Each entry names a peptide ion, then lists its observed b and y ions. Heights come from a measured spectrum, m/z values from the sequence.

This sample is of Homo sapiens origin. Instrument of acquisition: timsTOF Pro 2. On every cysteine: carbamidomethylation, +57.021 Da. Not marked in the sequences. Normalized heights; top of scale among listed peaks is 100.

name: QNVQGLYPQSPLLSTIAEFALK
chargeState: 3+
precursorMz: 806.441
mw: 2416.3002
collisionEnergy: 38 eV
peaks:
  331.234: 80  # y3
  470.236: 80  # b4
  478.302: 42  # y4
  490.277: 93  # y9^2
  603.361: 49  # y11^2
  607.345: 85  # y5
  640.341: 44  # b6
  678.382: 80  # y6
  791.466: 73  # y7
  803.405: 100  # b7
  807.959: 71  # y15^2
  979.546: 64  # y9

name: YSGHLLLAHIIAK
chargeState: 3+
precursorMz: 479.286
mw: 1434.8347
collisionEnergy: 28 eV
peaks:
  291.192: 52  # y5^2
  326.711: 60  # y6^2
  331.234: 91  # y3
  383.253: 11  # y7^2
  392.721: 68  # b7^2
  439.795: 52  # y8^2
  444.318: 51  # y4
  445.183: 59  # b4
  496.337: 48  # y9^2
  496.769: 81  # b9^2
  553.311: 66  # b10^2
  558.267: 55  # b5
  564.866: 24  # y10^2
  581.377: 57  # y5
  593.377: 51  # y11^2
  636.893: 100  # y12^2
  645.372: 23  # b12^2
  652.414: 94  # y6
  671.351: 51  # b6
  765.498: 65  # y7
  784.435: 23  # b7
  855.472: 34  # b8
  878.582: 29  # y8
  991.666: 35  # y9
  992.531: 12  # b9

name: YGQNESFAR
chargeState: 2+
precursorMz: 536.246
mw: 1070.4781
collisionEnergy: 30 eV
peaks:
  349.151: 48  # b3
  393.224: 39  # y3
  480.257: 84  # y4
  609.299: 100  # y5
  723.342: 80  # y6
  851.401: 19  # y7
  908.422: 64  # y8

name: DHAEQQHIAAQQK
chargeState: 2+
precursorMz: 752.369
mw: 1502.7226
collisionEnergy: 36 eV
peaks:
  253.093: 37  # b2
  324.130: 66  # b3
  453.173: 70  # b4
  474.267: 46  # y4
  545.304: 100  # y5
  581.231: 79  # b5
  658.388: 51  # y6
  709.290: 16  # b6
  795.447: 42  # y7
  846.349: 37  # b7
  923.506: 37  # y8
  959.433: 52  # b8
  1030.470: 15  # b9
  1051.564: 30  # y9
  1101.507: 55  # b10
  1229.566: 34  # b11
  1251.644: 19  # y11

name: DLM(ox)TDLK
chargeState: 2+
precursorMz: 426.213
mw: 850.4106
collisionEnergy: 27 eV
peaks:
  229.118: 6  # b2
  260.197: 29  # y2
  375.224: 13  # y3
  376.154: 53  # b3
  476.271: 28  # y4
  477.201: 6  # b4
  592.228: 6  # b5
  623.307: 100  # y5
  736.391: 37  # y6

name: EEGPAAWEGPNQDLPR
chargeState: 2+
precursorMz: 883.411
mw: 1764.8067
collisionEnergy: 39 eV
peaks:
  259.092: 8  # b2
  272.172: 21  # y2
  316.114: 26  # b3
  385.256: 26  # y3
  413.167: 25  # b4
  484.204: 53  # b5
  500.283: 22  # y4
  555.241: 31  # b6
  628.341: 25  # y5
  741.320: 48  # b7
  839.437: 21  # y7
  870.363: 42  # b8
  896.458: 100  # y8
  927.384: 33  # b9
  1025.501: 29  # y9
  1211.580: 44  # y10
  1266.539: 9  # b12
  1282.617: 19  # y11

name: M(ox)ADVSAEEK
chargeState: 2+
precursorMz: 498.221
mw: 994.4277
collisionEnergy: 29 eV
peaks:
  219.080: 74  # b2
  276.155: 66  # y2
  334.107: 30  # b3
  405.198: 35  # y3
  433.175: 14  # b4
  476.235: 55  # y4
  563.267: 100  # y5
  662.336: 43  # y6
  777.362: 72  # y7
  848.400: 30  # y8

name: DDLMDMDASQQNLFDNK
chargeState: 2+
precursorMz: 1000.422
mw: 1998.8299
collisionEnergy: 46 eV
peaks:
  261.156: 46  # y2
  344.145: 87  # b3
  376.183: 49  # y3
  475.186: 53  # b4
  523.251: 87  # y4
  590.213: 56  # b5
  636.335: 49  # y5
  721.253: 14  # b6
  750.378: 100  # y6
  836.280: 69  # b7
  878.437: 33  # y7
  907.317: 40  # b8
  994.349: 30  # b9
  1006.495: 30  # y8
  1093.527: 34  # y9

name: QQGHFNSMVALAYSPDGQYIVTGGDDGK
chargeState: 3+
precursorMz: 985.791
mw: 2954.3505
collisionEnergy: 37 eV
peaks:
  257.124: 51  # b2
  319.161: 40  # y3
  434.188: 23  # y4
  465.698: 79  # b8^2
  491.210: 53  # y5
  515.232: 59  # b9^2
  548.231: 28  # y6
  550.751: 90  # b10^2
  607.293: 47  # b11^2
  642.811: 100  # b12^2
  649.279: 90  # y7
  711.331: 93  # y14^2
  712.316: 12  # b6
  724.343: 80  # b13^2
  748.347: 25  # y8
  754.847: 51  # y15^2
  767.859: 38  # b14^2
  836.378: 36  # y16^2
  861.431: 20  # y9
  871.897: 52  # y17^2
  902.410: 34  # b17^2
  963.958: 74  # y19^2
  966.439: 41  # b18^2
  1024.495: 11  # y10
  1029.457: 47  # b9
  1047.971: 28  # b19^2
  1100.494: 22  # b10
  1154.047: 23  # b21^2
  1204.571: 47  # b22^2
  1213.578: 10  # b11
  1421.654: 11  # y14

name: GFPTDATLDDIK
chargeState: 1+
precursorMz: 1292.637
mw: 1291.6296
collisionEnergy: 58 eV
peaks:
  375.224: 18  # y3
  403.198: 85  # b4
  490.251: 91  # y4
  518.225: 100  # b5
  589.262: 45  # b6
  603.335: 44  # y5
  690.309: 42  # b7
  704.383: 18  # y6
  775.420: 85  # y7
  803.393: 44  # b8
  918.420: 38  # b9
  1033.447: 18  # b10
  1088.547: 36  # y10
  1146.531: 40  # b11